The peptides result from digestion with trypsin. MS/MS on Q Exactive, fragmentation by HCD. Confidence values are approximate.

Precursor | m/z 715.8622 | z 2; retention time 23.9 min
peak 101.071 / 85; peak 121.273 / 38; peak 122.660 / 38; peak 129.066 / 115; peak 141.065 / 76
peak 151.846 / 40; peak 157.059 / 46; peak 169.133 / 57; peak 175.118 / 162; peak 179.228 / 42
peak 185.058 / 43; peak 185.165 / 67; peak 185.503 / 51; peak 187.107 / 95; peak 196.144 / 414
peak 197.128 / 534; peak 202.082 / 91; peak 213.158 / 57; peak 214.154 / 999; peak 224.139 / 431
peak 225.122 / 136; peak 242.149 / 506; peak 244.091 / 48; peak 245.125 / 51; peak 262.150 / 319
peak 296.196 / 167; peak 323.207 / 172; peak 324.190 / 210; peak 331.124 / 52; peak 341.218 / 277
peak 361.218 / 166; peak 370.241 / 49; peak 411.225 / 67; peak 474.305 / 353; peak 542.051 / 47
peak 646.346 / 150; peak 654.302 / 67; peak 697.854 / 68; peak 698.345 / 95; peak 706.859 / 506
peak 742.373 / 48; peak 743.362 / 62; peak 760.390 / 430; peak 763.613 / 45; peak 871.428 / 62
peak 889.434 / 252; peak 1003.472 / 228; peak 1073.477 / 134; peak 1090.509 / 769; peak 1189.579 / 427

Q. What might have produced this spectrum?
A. QLVSNENGDLVSR
Confidence: high, 99%

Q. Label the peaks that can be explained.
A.
a1	101.071
y1	175.118
LV-CO internal	185.165
VS internal	187.107
SN internal	202.082
LV internal	213.158
a2	214.154
b2-H2O	224.139
b2-NH3	225.122
b2	242.149
NE internal	244.091
y2-NH3	245.125
y2	262.150
b3-H2O	323.207
b3-NH3	324.190
SNE internal	331.124
b3	341.218
y3	361.218
b4-NH3	411.225
y4	474.305
y6	646.346
b6-NH3	654.302
prec-H2O++	706.859
y7-NH3	743.362
y7	760.390
y8-H2O	871.428
y8	889.434
y9	1003.472
y10-NH3	1073.477
y10	1090.509
y11	1189.579